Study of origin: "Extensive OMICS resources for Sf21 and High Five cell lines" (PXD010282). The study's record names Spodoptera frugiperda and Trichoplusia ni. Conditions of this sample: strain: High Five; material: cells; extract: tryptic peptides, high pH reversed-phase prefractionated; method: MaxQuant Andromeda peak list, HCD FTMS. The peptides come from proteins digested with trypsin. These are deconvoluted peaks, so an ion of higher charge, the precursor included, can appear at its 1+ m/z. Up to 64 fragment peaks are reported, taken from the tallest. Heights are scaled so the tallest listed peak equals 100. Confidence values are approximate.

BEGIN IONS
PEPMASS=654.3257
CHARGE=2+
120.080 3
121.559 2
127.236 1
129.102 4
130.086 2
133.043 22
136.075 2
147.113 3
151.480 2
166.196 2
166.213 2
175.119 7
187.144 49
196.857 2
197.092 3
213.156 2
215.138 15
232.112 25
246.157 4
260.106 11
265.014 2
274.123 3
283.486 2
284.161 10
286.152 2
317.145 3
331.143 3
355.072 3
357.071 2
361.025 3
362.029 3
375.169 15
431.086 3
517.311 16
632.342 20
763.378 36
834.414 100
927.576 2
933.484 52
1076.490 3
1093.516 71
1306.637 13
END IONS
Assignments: 175.119: y1, 517.311: y4, 632.342: y5, 763.378: y6, 834.414: y7, 933.484: y8, 1093.516: y9, 215.138: b2, 375.169: b3, 286.152: y2-NH3, 1076.490: y9-NH3, 187.144: a2, 232.112: int(C(+57.02)V-CO), 260.106: int(C(+57.02)V), 274.123: int(LC(+57.02)), 331.143: int(C(+57.02)VA), 133.043: imm. C(cam)
Shortlist:
1) TLC(+57.02)VAMDTLQR, probability 99%
Mods: carbamidomethylation on C3
Calculated mass: 1306.6373 Da
Intensity explained: 85%
Backbone bonds with an ion: 7 of 10
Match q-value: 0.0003
Protein match: EIF-2-alpha kinase activator GCN1 (LOC113504678, A0A7E5WRW0)
Protein's organism: Trichoplusia ni
Measured neutral mass: 1306.637 Da
Residues whose order the peaks leave open: T1-L2, T8-Q10